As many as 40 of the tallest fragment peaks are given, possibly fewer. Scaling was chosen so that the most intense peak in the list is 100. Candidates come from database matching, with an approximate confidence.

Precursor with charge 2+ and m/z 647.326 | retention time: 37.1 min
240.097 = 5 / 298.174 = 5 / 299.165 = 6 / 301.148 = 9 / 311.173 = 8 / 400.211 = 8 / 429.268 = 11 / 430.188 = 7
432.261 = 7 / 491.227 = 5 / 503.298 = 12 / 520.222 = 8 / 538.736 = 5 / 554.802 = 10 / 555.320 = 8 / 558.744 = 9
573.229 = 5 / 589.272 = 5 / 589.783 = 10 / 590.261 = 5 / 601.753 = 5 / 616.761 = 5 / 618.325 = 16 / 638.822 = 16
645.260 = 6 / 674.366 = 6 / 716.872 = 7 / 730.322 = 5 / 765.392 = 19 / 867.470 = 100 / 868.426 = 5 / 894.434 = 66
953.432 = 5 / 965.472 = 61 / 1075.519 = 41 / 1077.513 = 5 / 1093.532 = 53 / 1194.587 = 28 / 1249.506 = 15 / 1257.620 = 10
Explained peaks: y(3)+ +WVK = 432.261 | y(4)+ +A = 503.298 | y(5)+ +D = 618.325 | y(6)+ +F = 765.392 | y(7)+ +E = 894.434 | y(8)+ +A = 965.472 | y(9)+ +Q = 1093.532 | y(10)+ +T = 1194.587 | y(9)-H2O+ = 1075.519 | b(3)-H2O+ = 311.173 | internal TQA = 301.148 | internal FDAW = 520.222
Possible identities: {"VTQAEFDAWVK": 0.99}
Calculated mass: 1292.6401 Da
Cleavages seen: 8 of 10
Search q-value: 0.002
Protein's organism: Caulobacter vibrioides
Termini: one end was not made by the enzyme

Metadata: The biological material was derived from Caulobacter vibrioides NA1000. Recorded for this sample: strain: NA1000; medium: PYE. Cleavage enzyme: trypsin. The peptides were measured on timsTOF Pro.